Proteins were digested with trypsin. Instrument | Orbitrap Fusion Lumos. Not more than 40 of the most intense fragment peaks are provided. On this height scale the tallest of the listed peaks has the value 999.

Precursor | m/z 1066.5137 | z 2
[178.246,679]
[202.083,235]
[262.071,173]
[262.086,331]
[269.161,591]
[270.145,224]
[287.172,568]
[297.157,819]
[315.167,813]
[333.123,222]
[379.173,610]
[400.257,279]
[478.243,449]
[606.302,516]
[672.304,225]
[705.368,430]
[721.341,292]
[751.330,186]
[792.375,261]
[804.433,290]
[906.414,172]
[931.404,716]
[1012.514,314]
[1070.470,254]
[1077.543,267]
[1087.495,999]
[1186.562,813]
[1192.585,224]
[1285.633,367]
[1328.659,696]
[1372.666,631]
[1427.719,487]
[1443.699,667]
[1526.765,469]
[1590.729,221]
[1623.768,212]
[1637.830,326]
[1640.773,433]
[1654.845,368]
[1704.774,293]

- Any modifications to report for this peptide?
  Yes. To report: oxidation on M7.

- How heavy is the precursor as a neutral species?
  The value is 2131.013 Da, the product of (m/z − 1.00728) and 2.

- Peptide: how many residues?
  22 amino acid residues.

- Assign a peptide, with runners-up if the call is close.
  GGSIINM[Oxidation]ASVVGVHGNAGQANY (confidence 0.99)

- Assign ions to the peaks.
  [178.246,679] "n/a"
[202.083,235] "b3"
[262.071,173] "n/a"
[262.086,331] "internal NM[Oxidation]"
[269.161,591] "n/a"
[270.145,224] "n/a"
[287.172,568] "a4"
[297.157,819] "b4-H2O"
[315.167,813] "b4"
[333.123,222] "internal NM[Oxidation]A"
[379.173,610] "n/a"
[400.257,279] "n/a"
[478.243,449] "n/a"
[606.302,516] "n/a"
[672.304,225] "b7-NH3"
[705.368,430] "n/a"
[721.341,292] "n/a"
[751.330,186] "n/a"
[792.375,261] "n/a"
[804.433,290] "n/a"
[906.414,172] "n/a"
[931.404,716] "y9"
[1012.514,314] "n/a"
[1070.470,254] "y11-NH3"
[1077.543,267] "n/a"
[1087.495,999] "y11"
[1186.562,813] "y12"
[1192.585,224] "n/a"
[1285.633,367] "y13"
[1328.659,696] "n/a"
[1372.666,631] "y14"
[1427.719,487] "n/a"
[1443.699,667] "y15"
[1526.765,469] "n/a"
[1590.729,221] "y16"
[1623.768,212] "n/a"
[1637.830,326] "n/a"
[1640.773,433] "y17-CH4SO"
[1654.845,368] "n/a"
[1704.774,293] "y17"

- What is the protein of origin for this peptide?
  3-oxoacyl-[acyl-carrier-protein] reductase (fabG, A0A0H5BA35), residues 135 to 156.